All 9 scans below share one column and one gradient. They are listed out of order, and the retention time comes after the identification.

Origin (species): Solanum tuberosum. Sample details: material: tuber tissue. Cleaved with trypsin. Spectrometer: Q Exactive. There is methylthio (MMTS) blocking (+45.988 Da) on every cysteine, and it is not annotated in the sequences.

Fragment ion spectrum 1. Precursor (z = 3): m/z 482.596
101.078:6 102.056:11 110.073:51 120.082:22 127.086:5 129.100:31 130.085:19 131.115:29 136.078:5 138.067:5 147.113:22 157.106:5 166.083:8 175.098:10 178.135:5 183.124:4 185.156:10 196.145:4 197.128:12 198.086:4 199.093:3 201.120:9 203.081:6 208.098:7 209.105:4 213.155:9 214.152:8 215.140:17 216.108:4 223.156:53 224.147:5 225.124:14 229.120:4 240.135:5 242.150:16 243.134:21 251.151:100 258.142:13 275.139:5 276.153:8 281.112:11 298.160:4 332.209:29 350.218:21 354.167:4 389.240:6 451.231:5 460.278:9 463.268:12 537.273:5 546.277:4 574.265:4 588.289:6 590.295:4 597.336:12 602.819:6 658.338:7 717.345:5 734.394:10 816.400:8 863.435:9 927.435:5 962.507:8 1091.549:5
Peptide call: IQLEVEHHALEK
Match confidence: near certain
Marked peaks:
E immonium	102.06
H immonium	110.07
y1-NH3	130.09
y1	147.11
a2	214.15
b2-NH3	225.12
b2	242.15
y2-H2O	258.14
y2	276.15
y3	389.24
int. HALE	451.23
y4	460.28
y9-H2O(2+)	537.27
y9(2+)	546.28
y5	597.34
y10(2+)	602.82
y11-NH3(2+)	658.34
y6	734.39
y7	863.44
y8	962.51
y9	1091.55
Retention time: 44.0 min

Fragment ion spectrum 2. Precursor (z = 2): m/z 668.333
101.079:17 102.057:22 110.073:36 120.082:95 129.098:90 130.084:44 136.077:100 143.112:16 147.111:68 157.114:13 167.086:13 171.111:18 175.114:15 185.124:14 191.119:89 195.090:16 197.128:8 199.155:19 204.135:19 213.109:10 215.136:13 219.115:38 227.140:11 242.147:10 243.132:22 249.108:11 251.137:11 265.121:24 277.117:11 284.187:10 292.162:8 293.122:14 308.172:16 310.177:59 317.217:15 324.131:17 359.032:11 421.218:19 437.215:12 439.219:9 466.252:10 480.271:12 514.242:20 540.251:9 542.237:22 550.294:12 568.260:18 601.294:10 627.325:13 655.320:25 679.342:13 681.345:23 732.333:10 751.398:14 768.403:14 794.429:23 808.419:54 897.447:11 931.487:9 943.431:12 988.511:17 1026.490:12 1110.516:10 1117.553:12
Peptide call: AFEGHLIEEYK
Match confidence: near certain
Marked peaks:
H immonium	110.07
F immonium	120.08
y1-NH3	130.08
Y immonium	136.08
y1	147.11
a2	191.12
b2	219.12
int. IE	243.13
int. FE	277.12
int. GHL	308.17
y2	310.18
int. EGH	324.13
int. EGHL	437.22
y3	439.22
y7(2+)	466.25
a5	514.24
b5	542.24
y4	568.26
a6	627.33
b6	655.32
y5	681.35
b7	768.40
y6	794.43
b8	897.45
y7	931.49
y8	988.51
b9	1026.49
y9	1117.55
Retention time: 56.3 min

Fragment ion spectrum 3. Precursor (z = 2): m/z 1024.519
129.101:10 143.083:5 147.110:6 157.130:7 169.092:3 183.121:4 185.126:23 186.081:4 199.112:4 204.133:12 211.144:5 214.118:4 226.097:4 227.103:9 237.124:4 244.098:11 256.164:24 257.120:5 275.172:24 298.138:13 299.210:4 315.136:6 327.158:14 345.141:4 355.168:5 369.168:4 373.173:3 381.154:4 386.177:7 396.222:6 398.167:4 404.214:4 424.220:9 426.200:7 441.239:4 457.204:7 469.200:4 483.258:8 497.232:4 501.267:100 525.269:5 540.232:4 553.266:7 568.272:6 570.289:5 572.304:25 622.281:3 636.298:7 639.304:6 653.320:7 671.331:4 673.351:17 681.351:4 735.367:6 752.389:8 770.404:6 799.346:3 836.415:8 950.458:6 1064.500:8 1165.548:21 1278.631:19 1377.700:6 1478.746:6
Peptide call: IAAANETVITNNYTAPEAGK
Match confidence: near certain
Marked peaks:
y1-H2O	129.10
int. AA	143.08
y1	147.11
b2	185.13
y2	204.13
int. AAA	214.12
int. PE	227.10
b3	256.16
y3	275.17
int. APE	298.14
int. NET	345.14
y4	404.21
b5-NH3	424.22
y5-H2O	483.26
y5	501.27
b6-NH3	553.27
b6	570.29
y6	572.30
b7-H2O	653.32
b7	671.33
y7	673.35
b8-H2O	752.39
b8	770.40
y8	836.42
y9	950.46
y10	1064.50
y11	1165.55
y12	1278.63
y13	1377.70
y14	1478.75
Retention time: 59.5 min

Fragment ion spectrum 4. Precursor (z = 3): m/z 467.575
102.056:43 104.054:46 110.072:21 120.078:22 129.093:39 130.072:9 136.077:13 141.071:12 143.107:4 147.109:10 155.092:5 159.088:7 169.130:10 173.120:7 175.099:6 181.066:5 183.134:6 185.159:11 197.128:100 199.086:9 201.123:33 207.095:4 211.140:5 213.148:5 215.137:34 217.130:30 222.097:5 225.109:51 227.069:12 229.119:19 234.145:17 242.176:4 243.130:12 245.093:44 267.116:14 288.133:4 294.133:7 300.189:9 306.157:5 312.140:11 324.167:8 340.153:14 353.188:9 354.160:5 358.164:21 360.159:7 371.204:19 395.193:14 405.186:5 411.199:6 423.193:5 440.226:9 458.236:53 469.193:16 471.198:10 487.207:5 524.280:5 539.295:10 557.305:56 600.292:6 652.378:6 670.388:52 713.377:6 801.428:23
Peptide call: ELEDLMLVSHSK
Match confidence: near certain
Marked peaks:
a1	102.06
M immonium	104.05
H immonium	110.07
int. DL-CO	201.12
a2	215.14
int. DL	229.12
y2	234.15
b2	243.13
int. LVS	300.19
int. VSH-H2O	306.16
int. VSH	324.17
int. LED-H2O	340.15
int. LED	358.16
int. DLM	360.16
y3	371.20
int. VSHS	411.20
y4-H2O	440.23
y4	458.24
b4-H2O	469.19
b4	487.21
y5-H2O	539.30
y5	557.31
b5	600.29
y6-H2O	652.38
y6	670.39
y7	801.43
Retention time: 71.1 min

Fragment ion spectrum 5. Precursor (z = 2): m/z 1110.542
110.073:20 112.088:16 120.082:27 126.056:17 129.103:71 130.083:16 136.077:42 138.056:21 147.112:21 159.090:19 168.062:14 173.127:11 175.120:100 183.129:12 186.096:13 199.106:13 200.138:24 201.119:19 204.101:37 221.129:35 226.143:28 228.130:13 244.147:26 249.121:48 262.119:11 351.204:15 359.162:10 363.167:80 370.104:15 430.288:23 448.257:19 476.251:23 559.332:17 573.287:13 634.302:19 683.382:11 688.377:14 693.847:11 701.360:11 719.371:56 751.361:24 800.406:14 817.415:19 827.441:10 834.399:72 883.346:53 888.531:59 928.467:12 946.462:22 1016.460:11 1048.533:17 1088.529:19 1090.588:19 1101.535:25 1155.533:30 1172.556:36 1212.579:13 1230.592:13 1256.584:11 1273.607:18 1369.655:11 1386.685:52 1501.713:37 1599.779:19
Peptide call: TFNIKDDLTPEEEEEVRR
Match confidence: near certain
Marked peaks:
R-NH3 immonium	112.09
F immonium	120.08
y1	175.12
a2	221.13
b2	249.12
int. FN	262.12
b3	363.17
y3	430.29
a4	448.26
b4	476.25
y4	559.33
y5	688.38
y11(2+)	693.85
b6-H2O	701.36
b6	719.37
y12(2+)	751.36
y6	817.42
b7	834.40
y7	946.46
b9	1048.53
parent-H2O(2+)	1101.54
y9-NH3	1155.53
y9	1172.56
y10-NH3	1256.58
y10	1273.61
y11-NH3	1369.66
y11	1386.69
y12	1501.71
Retention time: 64.2 min

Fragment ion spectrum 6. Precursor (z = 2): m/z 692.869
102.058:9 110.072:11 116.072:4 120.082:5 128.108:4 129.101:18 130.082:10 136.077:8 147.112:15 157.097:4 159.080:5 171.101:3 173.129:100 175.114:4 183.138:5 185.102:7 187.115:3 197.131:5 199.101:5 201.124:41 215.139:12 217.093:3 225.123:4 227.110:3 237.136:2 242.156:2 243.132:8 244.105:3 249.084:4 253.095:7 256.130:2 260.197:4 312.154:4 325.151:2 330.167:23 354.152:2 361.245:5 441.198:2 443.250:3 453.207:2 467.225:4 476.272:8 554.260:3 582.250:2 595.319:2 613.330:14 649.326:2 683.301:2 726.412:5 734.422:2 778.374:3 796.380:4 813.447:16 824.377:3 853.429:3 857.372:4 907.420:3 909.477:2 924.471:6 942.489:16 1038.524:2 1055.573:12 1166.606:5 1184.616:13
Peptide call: SIELESLHDTLK
Match confidence: near certain
Marked peaks:
H immonium	110.07
y1-H2O	129.10
y1	147.11
a2	173.13
b2	201.12
int. TL	215.14
int. HD	253.10
y2	260.20
b3-H2O	312.15
b3	330.17
y3	361.25
b4	443.25
int. SLHD	453.21
int. ESLH	467.23
y4	476.27
y5-H2O	595.32
y5	613.33
y6	726.41
y7	813.45
y8-H2O	924.47
y8	942.49
y9	1055.57
y10-H2O	1166.61
y10	1184.62
Retention time: 68.7 min

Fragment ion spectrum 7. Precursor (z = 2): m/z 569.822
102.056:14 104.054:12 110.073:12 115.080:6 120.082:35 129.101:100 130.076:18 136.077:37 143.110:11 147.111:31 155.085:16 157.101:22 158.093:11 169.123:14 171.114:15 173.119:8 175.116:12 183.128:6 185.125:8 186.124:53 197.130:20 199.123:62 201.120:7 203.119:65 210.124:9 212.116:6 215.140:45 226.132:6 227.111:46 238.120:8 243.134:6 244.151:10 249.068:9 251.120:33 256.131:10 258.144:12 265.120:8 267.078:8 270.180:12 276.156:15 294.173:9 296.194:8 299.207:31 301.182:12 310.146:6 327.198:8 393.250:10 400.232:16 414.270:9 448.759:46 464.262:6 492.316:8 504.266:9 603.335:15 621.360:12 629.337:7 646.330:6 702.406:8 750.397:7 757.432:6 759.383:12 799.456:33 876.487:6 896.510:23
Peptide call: EIPPVVVEEK
Match confidence: near certain
Marked peaks:
a1	102.06
y1-H2O	129.10
y1	147.11
a2	215.14
b2	243.13
y2-H2O	258.14
y2	276.16
int. PPVV	393.25
y7(2+)	400.23
y8(2+)	448.76
int. PPVVV	492.32
y4	504.27
y5	603.34
int. PPVVVE	621.36
y6	702.41
y7	799.46
y8	896.51
Retention time: 53.2 min

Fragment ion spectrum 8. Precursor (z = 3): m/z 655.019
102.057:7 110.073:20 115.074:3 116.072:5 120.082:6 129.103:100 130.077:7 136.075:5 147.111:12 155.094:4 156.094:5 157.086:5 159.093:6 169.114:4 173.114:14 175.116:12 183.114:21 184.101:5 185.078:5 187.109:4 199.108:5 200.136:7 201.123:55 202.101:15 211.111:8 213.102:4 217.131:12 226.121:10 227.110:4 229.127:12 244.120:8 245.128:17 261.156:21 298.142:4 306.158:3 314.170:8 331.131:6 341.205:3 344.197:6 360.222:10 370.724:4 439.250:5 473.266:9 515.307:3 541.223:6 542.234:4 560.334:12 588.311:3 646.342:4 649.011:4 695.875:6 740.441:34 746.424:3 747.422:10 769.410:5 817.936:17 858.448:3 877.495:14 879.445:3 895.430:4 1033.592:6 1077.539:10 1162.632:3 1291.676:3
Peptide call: EAKPFVEEGVHPQNLIR
Match confidence: near certain
Marked peaks:
a1	102.06
H immonium	110.07
F immonium	120.08
y1	175.12
int. PFV	344.20
y6(2+)	370.72
y7(2+)	439.25
y11(2+)	646.34
parent-H2O(3+)	649.01
y12(2+)	695.88
y6	740.44
y13(2+)	769.41
y14(2+)	817.94
y7	877.50
y9	1033.59
y10	1162.63
y11	1291.68
Retention time: 64.6 min

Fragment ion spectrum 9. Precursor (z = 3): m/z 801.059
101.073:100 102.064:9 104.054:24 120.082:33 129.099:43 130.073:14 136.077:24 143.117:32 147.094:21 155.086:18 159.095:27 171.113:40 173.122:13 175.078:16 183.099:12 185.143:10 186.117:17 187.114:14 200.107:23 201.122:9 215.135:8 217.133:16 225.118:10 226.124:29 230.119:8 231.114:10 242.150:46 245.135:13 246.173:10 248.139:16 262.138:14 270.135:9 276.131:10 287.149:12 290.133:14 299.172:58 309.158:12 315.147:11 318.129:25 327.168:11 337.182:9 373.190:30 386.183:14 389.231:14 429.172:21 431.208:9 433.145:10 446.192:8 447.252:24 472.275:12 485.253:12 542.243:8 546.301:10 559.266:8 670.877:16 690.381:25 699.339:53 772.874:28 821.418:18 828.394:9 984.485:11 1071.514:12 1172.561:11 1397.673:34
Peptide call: VAQWMLQFPGATSYMGSVGKDK
Match confidence: near certain
Marked peaks:
M immonium	104.05
F immonium	120.08
Y immonium	136.08
a2	143.12
b2	171.11
y2	262.14
b3	299.17
int. PGAT	327.17
y7-NH3(2+)	337.18
int. MLQ	373.19
int. AQW	386.18
int. WML	431.21
y4	447.25
b4	485.25
int. QWML	559.27
y7	690.38
y14(2+)	699.34
y15(2+)	772.87
y8	821.42
y16-NH3(2+)	828.39
y9	984.49
y10	1071.51
y11	1172.56
y14	1397.67
Retention time: 108.5 min